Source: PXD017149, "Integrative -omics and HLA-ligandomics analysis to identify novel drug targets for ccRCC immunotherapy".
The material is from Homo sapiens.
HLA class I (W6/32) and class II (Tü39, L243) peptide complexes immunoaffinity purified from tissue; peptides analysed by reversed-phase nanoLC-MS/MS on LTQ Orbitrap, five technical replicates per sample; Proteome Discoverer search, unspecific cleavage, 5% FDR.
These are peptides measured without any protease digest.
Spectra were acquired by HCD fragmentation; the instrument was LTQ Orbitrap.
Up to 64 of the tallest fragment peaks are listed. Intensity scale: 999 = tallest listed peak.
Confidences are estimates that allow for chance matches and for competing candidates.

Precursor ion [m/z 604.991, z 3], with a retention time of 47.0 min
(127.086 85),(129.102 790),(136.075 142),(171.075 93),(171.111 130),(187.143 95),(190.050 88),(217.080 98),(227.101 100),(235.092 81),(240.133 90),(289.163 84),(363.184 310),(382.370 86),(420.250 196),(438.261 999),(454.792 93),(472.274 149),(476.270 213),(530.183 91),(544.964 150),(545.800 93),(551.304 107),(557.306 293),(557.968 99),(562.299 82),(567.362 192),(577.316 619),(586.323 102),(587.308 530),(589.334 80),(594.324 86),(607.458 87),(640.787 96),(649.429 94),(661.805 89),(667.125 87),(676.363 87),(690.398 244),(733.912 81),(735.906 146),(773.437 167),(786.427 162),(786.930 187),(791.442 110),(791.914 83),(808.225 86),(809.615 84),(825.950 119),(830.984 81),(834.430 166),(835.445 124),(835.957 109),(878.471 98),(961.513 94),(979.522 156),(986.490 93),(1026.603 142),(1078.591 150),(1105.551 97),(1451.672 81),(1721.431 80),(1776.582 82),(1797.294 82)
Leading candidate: SGPTTYKVTSTLTIKES, probability 0.99
PTMs: none
Monoisotopic mass: 1811.9517 Da
Share of listed intensity explained: 38%
Cleavages seen: 11 of 16
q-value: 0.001
Neutral mass: 1811.951 Da
Order not shown by the fragments: S1-P3, T5-K7, E16-S17
Labelled peaks:
235.09  y2
363.18  y3
476.27  y4
577.32  y5
289.16  y5(2+)
690.40  y6
791.44  y7
878.47  y8
979.52  y9
1078.59  y10
735.91  y13(2+)
786.43  y14(2+)
834.43  b8
217.08  y2-18
773.44  y7-18
961.51  y9-18
676.36  y12-18(2+)
825.95  y15-18(2+)
1105.55  b11-18
472.27  internal TIKE
136.08  imm Y
786.93  y14(2+) M+1
835.45  b8 M+1